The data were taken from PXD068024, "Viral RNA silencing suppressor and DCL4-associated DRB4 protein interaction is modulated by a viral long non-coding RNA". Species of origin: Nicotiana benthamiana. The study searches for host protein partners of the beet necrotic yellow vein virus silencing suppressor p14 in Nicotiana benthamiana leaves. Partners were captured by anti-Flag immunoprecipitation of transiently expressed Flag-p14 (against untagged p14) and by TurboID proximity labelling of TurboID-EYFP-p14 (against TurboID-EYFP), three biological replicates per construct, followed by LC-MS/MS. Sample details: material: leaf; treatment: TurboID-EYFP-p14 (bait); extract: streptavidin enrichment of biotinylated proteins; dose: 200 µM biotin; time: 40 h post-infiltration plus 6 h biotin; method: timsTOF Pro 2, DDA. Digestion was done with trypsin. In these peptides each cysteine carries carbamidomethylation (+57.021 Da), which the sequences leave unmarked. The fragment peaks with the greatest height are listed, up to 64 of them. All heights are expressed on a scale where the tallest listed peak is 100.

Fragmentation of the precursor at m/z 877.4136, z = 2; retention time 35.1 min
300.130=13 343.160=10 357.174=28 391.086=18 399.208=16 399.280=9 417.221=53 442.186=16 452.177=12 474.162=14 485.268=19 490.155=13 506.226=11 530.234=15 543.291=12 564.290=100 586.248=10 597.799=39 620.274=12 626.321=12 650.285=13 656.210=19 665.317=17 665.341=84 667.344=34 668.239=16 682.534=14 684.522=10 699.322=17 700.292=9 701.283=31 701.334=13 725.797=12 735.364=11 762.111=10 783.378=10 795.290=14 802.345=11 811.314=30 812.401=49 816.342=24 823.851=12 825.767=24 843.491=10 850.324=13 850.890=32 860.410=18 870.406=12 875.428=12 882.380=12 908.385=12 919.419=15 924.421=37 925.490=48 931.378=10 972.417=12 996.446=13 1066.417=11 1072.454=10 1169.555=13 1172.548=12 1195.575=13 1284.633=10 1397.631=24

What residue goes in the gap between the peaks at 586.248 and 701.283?
Delta = 115.035; match: aspartate (D) (residue mass 115.027).

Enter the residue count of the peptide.
16 amino acid residues.

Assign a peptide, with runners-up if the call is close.
EGGLNDDQLFTFGANR (0.99)

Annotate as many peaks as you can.
y_4 417.22; y_5 564.29; y_6 665.34; y_7 812.40; y_8 925.49; y_12 1397.63; y_12^2+ 699.32; b_4 357.17; b_6 586.25; b_7 701.28; y_4-H2O 399.21; b_8-H2O 811.31; b_9-H2O 924.42; b_10-NH3 1072.45; LND internal 343.16

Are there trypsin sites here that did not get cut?
No site was missed.

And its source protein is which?
FACT complex subunit (LOC104240896, A0A1U7XT35, Nicotiana sylvestris), residues 391 to 406 (not unique: other genes encoding it, 1).

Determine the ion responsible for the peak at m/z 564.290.
m/z 564.290, ion y_5, the last 5 residues (FGANR), charge 1+.